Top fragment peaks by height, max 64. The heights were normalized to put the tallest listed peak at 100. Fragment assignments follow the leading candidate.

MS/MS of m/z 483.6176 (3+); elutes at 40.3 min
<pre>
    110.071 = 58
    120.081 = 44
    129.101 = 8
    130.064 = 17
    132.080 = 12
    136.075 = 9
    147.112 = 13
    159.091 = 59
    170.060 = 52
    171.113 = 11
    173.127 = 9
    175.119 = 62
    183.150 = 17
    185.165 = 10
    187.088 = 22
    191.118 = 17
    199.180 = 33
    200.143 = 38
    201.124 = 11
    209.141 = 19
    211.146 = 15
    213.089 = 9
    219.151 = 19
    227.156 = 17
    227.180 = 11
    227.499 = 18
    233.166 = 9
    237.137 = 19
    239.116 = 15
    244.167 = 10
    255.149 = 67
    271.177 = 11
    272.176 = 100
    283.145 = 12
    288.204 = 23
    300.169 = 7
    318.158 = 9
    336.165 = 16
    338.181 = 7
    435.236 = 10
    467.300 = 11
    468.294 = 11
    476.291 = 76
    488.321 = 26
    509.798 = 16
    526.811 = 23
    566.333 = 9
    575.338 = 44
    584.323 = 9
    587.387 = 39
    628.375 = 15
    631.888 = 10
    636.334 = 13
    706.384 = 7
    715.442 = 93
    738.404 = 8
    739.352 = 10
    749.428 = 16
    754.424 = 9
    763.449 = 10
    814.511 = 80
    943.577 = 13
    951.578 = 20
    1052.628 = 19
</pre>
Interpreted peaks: 175.119 [y1 +R], 288.204 [y2 +L], 488.321 [y4 +TV], 587.387 [y5 +V], 715.442 [y6 +Q], 814.511 [y7 +V], 951.578 [y8 +H], 476.291 [y8^2], 1052.628 [y9 +T], 526.811 [y9^2], 575.338 [y10^2 +P], 631.888 [y11^2 +L], 300.169 [b2 +WL], 271.177 [y2-NH3], 566.333 [y10-H2O^2], 272.176 [a2], 173.127 [int(VT-CO)], 183.150 [int(LP-CO)], 201.124 [int(VT)], 209.141 [int(HV-CO)], 211.146 [int(LP)], 237.137 [int(HV)], 239.116 [int(TH)], 318.158 [int(PTH-H2O)], 336.165 [int(PTH)], 338.181 [int(THV)], 435.236 [int(PTHV)], 110.071 [imm H], 159.091 [imm W]
ID: WLPTHVQVTVLR
Confidence in the match: firm, 99%
Modified residues: none
Formula: C68H109N19O16
Monoisotopic mass: 1447.8300 Da
Precursor error: +0.7 ppm
Bonds covered: 10 of 11
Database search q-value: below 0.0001
Protein: Rab11 family-interacting protein 5 (RAB11FIP5, E1BNE5)
Protein positions: 16-27
Protein's organism: Bos taurus
Observed mass: 1447.831 Da

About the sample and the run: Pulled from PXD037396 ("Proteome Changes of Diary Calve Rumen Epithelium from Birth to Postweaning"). Organism(s): Bos taurus. Conditions of this sample: strain: Holstein; material: rumen epithelium. Digestion of the proteins employed trypsin. Recorded with HCD fragmentation (instrument: Q Exactive HF).